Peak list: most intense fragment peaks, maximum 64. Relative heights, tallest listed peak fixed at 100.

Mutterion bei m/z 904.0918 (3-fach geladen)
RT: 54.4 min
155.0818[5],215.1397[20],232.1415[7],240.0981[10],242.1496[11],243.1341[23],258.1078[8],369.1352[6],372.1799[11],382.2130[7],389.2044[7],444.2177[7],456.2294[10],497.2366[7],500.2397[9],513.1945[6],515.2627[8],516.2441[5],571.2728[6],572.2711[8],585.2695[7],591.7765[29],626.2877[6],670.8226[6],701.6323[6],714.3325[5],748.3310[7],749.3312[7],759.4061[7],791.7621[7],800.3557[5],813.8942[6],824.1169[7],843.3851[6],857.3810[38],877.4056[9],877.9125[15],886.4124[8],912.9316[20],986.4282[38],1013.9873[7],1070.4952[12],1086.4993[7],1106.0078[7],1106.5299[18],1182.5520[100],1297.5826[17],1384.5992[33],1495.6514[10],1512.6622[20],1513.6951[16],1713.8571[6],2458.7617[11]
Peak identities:
ion	m/z
a2	215.1397
y2	232.1415
int. EQ-H2O	240.0981
int. IQ	242.1496
b2	243.1341
int. EQ	258.1078
b3	372.1799
y4	456.2294
b4	500.2397
b5	571.2728
y5	585.2695
y11²⁺	591.7765
y14-NH3²⁺	748.3310
y7	800.3557
y8	857.3810
y17²⁺	877.4056
y17²⁺ 13C	877.9125
b8	886.4124
y18²⁺	912.9316
y9	986.4282
y21²⁺	1070.4952
y22²⁺	1106.0078
y11	1182.5520
y12	1297.5826
y13	1384.5992
y14-NH3	1495.6514
y14	1512.6622
Rank 1: LEEQADSIAGAIQSDPVEGSQESHGR
Probability correct: 0.99
Also possible: -
Intensity explained: 71% | Bonds covered: 16 of 25 | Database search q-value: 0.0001 | Protein: Receptor-type tyrosine-protein phosphatase N2 (Ptprn2, Q63475) | Taxon: Rattus norvegicus | Order not shown by the fragments: L1-E2, D6-I8, G10-I12, P16-V17, S20-Q21, S23-H24, G25-R26

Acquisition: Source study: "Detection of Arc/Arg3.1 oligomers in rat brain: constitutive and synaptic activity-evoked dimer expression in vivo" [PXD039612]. Origin (species): Rattus norvegicus. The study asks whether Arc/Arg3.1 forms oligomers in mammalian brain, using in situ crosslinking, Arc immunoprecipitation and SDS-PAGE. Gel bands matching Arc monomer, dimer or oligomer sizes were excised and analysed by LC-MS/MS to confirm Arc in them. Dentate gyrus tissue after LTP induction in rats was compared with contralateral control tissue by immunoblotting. Proteolysis was carried out with trypsin. Note that the data were acquired on Orbitrap Exploris 480 with HCD fragmentation.